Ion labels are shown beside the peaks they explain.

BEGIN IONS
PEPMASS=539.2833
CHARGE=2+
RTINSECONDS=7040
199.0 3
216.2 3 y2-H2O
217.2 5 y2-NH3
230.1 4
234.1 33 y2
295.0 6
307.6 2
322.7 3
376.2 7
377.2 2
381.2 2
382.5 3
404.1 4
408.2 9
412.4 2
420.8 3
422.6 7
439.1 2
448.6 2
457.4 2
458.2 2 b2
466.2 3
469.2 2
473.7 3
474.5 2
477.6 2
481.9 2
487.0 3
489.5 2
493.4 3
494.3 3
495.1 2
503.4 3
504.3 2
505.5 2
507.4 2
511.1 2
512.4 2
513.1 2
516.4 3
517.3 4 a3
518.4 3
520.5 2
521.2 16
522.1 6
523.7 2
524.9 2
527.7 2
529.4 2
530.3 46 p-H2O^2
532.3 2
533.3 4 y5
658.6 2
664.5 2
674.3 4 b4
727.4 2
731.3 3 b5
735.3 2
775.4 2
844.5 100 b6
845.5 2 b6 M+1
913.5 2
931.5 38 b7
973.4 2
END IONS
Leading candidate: [+229.1629]-IDSEGISQ
Confidence: firm, 99%
Elemental formula: C42[13C]4H77N10[15N]O18; Backbone bonds with an ion: 6 of 7; Neutral mass: 1076.552 Da; Termini: one end was not made by the enzyme

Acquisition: Taxon: Rattus norvegicus. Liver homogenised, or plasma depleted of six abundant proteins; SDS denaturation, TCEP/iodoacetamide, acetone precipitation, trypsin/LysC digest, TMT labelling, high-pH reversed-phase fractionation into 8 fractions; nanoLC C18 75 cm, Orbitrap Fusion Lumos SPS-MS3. Recorded for this sample: strain: Han Wistar (RjHan:WI); time: 12 weeks on diet; diet: CDAA and CSAA animals mixed in one TMT plex. Proteolysis: trypsin. MS2 spectra: CID, acquired on Orbitrap Fusion Lumos. MS2 resolution: low (0.5 m/z tolerance).